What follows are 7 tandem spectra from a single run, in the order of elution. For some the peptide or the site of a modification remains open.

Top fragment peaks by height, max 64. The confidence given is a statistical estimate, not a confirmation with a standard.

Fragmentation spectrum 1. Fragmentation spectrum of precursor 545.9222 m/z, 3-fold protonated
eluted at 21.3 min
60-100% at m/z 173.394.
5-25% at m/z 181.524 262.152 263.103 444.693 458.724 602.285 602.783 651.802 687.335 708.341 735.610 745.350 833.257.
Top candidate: FDAVATDHAPHPDSR
Estimated confidence: probable, 90%
Theoretical neutral mass: 1634.7437 Da | Bonds covered: 6 of 14 | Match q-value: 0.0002 | Measured neutral mass: 1634.745 Da
What each peak is: y2 (262.152), b2 (263.103), y8^2 (458.724), y11^2 (602.285), y11^2+i (602.783), y12^2 (651.802), y13^2 (687.335), y6 (708.341)

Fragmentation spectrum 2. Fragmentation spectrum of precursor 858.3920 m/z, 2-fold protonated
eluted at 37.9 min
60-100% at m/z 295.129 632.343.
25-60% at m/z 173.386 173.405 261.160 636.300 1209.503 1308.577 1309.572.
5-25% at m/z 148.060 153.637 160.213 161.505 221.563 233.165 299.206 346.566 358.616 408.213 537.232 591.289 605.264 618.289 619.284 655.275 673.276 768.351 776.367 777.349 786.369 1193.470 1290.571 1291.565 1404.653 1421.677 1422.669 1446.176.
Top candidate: ATSNYVSANGDEVLFE
Estimated confidence: probable, 90%
Theoretical neutral mass: 1714.7686 Da | Bonds covered: 6 of 15 | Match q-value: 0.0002 | Measured neutral mass: 1714.769 Da
What each peak is: y1 (148.060), internal LF-CO (233.165), internal LF (261.160), y2 (295.129), y3 (408.213), b5 (537.232), b6-H2O (618.289), b6 (636.300), b8-H2O (776.367), b8-NH3 (777.349), b12 (1209.503), b13-H2O (1290.571), b13-NH3 (1291.565), b13 (1308.577), b13+i (1309.572), b14 (1421.677), b14+i (1422.669)

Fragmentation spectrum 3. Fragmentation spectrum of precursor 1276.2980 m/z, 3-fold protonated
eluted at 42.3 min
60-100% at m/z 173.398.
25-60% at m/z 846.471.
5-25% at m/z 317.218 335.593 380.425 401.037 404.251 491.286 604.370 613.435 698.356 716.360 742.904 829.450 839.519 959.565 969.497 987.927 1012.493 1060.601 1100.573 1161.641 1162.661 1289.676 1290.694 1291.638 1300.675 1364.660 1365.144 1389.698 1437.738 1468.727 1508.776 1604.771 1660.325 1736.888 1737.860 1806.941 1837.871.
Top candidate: SLSVNTNISAIEAYNNLNATNNAM(ox)Q(deam)TTINQLSSGLK
Estimated confidence: probable, 85%
Theoretical neutral mass: 3825.8691 Da | Bonds covered: 15 of 35 | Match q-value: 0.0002 | Measured neutral mass: 3825.872 Da
What each peak is: y3 (317.218), y4 (404.251), y5 (491.286), y6 (604.370), b7-H2O (698.356), b7 (716.360), b8 (829.450), y8 (846.471), y9 (959.565), b10-H2O (969.497), y10 (1060.601), y11 (1161.641), y12 (1290.694), b13 (1300.675), y13 (1437.738), y14 (1508.776), y15-H2O (1604.771), y17 (1837.871)

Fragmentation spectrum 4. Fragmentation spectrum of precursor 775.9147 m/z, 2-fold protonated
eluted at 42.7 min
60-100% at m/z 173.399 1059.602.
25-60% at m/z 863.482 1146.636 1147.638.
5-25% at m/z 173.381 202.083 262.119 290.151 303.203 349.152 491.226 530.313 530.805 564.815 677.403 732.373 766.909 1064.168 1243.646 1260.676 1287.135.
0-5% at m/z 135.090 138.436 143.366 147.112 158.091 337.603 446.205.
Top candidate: AAFNSPVWFNIGVK picked at isotope +1
Estimated confidence: confident, 99%
Theoretical neutral mass: 1548.8089 Da | Bonds covered: 7 of 13 | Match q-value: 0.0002 | Measured neutral mass: 1549.815 Da (M+1 peak)
What each peak is: y1 (147.112), internal NS (202.083), internal FN (262.119), b3 (290.151), y3 (303.203), internal FNS (349.152), internal FNSP (446.205), b5 (491.226), y10-H2O^2 (564.815), y6 (677.403), y7 (863.482), y9 (1059.602), y10 (1146.636), y10+i (1147.638), y11-NH3 (1243.646), y11 (1260.676)

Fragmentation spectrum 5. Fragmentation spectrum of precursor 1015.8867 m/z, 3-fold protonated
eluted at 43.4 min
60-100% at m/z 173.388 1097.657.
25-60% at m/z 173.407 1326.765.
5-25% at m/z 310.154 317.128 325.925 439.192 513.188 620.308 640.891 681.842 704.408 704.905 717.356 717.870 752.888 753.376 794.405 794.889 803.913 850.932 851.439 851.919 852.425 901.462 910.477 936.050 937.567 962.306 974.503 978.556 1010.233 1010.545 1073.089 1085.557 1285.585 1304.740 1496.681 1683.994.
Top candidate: TAHEVEIFGQHLAATLTQPSAQLLILDK picked at isotope +1
Estimated confidence: probable, 90%
Theoretical neutral mass: 3043.6342 Da | Bonds covered: 8 of 27 | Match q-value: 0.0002 | Measured neutral mass: 3044.638 Da (M+1 peak)
What each peak is: b3 (310.154), b4 (439.192), b12^2 (681.842), b13^2 (717.356), b14^2 (752.888), b15-H2O^2 (794.405), b15-NH3^2 (794.889), b16-H2O^2 (850.932), b16-NH3^2 (851.439), b17-H2O^2 (901.462), b17^2 (910.477), b18^2 (974.503), y10 (1097.657), y12 (1326.765)

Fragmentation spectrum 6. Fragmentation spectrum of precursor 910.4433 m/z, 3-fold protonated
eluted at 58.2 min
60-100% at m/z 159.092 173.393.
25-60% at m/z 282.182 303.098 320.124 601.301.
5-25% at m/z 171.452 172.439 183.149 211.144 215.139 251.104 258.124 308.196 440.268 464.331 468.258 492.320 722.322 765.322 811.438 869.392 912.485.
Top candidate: SYSPTWFTYNELSQITPLPIAWD
Estimated confidence: probable, 90%
Theoretical neutral mass: 2728.3061 Da | Bonds covered: 7 of 22 | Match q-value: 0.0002 | Measured neutral mass: 2728.308 Da
What each peak is: imm W (159.092), internal PL-CO (183.149), internal PL (211.144), internal IT (215.139), b2 (251.104), internal AW (258.124), internal PIA (282.182), internal PLP (308.196), y2 (320.124), internal PLPIA (492.320), y5 (601.301), b6 (722.322), y7 (811.438), b7 (869.392), y8 (912.485)

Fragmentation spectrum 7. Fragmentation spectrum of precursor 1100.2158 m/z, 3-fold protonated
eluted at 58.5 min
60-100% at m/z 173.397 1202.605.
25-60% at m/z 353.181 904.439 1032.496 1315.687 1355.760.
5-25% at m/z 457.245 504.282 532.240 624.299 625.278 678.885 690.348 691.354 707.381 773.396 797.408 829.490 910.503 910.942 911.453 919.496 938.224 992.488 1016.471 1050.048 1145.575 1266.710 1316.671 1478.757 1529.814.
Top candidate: DKVNPGSVILSGVM(ox)MFEYLGLQDVADDITR
Estimated confidence: likely, 70%
Close rivals: DKVNPGSVILSGVMM(ox)FEYLGLQDVADDITR, unlikely, 20%
Measured neutral mass: 3297.626 Da
What each peak is, assuming the first: b4 (457.245), y4 (504.282), y6 (690.348), b14^2 (707.381), b8 (797.408), y8 (904.439), b9 (910.503), b17^2 (910.942), b18^2 (992.488), y9 (1032.496), y10 (1145.575), y11 (1202.605), b13 (1266.710), y12 (1315.687), y13 (1478.757)

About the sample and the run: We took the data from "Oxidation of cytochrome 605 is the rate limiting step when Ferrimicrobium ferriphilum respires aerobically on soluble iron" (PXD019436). The sample was obtained from Ferrimicrobium acidiphilum DSM 19497. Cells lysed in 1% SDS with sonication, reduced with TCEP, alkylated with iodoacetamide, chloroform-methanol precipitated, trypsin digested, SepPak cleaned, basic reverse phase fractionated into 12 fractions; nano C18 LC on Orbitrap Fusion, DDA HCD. The sample: run type: fraction series; strain: DSM 19497; material: cells; fraction: basic reverse phase fraction 04. Proteolysis: trypsin. Instrument: Orbitrap Fusion (fragmentation by HCD).